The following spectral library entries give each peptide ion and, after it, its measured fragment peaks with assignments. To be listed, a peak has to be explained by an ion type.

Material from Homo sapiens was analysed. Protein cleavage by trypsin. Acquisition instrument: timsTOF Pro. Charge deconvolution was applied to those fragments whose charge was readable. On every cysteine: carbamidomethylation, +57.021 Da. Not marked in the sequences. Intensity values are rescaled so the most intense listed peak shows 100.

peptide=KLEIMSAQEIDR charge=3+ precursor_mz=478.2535
290.1442	19	y2
351.6915	6	b6^2
371.2272	6	b3
378.2069	6	b7-18^2
403.2243	37	y3
456.3177	17	a4
484.3173	26	b4
514.2655	15	y4-18
532.2735	100	y4
615.3535	25	b5
643.3036	48	y5-17
660.3336	58	y5
674.3896	8	a6
684.3748	13	b6-18
702.3811	32	b6
731.3644	8	y6
773.4229	21	b7
818.4056	26	y7
901.4767	6	b8
1030.5247	5	b9
Estimated confidence: high

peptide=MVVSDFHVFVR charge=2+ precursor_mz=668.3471
399.2002	4	b4-18
421.2545	14	y3
503.7558	7	y8^2
520.3245	11	y4
602.8289	8	y10^2
657.3830	29	y5
659.3531	4	prec-18^2
659.8235	3	prec-17^2
804.4548	20	y6
816.3766	4	b7
919.4784	16	y7
1105.5802	100	y9
1204.6609	3	y10
1335.6956	39	prec
Estimated confidence: high